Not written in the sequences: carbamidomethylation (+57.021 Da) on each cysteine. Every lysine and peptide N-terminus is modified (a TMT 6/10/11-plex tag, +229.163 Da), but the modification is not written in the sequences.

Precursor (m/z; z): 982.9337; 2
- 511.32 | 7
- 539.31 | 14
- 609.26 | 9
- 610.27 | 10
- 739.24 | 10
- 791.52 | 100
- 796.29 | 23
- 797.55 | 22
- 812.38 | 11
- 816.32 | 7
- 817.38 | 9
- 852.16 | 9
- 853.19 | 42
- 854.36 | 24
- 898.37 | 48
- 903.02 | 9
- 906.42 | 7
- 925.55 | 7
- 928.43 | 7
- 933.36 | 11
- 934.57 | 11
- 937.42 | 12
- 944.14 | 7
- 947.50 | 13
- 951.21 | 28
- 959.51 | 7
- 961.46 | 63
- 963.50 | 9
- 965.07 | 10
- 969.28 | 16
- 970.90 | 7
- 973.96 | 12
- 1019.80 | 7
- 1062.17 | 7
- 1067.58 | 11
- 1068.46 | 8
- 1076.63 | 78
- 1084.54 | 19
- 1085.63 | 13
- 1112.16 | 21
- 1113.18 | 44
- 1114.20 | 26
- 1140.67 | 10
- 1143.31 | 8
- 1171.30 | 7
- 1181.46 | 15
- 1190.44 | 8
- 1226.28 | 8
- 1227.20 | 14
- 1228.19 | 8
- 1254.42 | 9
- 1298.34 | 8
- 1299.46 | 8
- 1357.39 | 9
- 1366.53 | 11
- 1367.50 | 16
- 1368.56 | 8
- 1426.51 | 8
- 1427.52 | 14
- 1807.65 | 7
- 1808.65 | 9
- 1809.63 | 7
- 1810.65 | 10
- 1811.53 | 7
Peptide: SYEEDMEIAEGCFR (prob. 0.90)
Formula: C80[13C]4H126N19[15N]O30S2; Calculated mass: 1963.8495 Da; Matched intensity: 23%; Protein match: RNA helicase aquarius (AQR, O60306); Position in protein: 986-999; Taxon: Homo sapiens; Order taken from the database: S1-E3, M6-E7, A9-E10, G11-R14
Ions assigned:
739.24: y6
852.16: y7
1112.16: y9
1227.20: y10
609.26: b3
853.19: b5
1113.18: b7
1226.28: b8
1426.51: b10
973.96: precursor-H2O^2
854.36: b5+i
1114.20: b7+i
1228.19: y10+i

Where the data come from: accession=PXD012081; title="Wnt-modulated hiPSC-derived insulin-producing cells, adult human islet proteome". Species sampled: Homo sapiens. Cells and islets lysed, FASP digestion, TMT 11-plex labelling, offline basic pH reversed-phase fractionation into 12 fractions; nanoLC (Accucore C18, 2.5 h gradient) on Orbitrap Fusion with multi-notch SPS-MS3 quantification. Experimental condition: run type: fraction series; material: hiPSC-derived pancreatic endocrine cells and adult pancreatic islets (mixed in TMT pool); extract: basic pH reversed-phase peptide fraction. enzyme=trypsin. The instrument in this experiment was Orbitrap Fusion; ions were fragmented by CID. Fragments were measured at unit resolution, so match them within 0.5 m/z.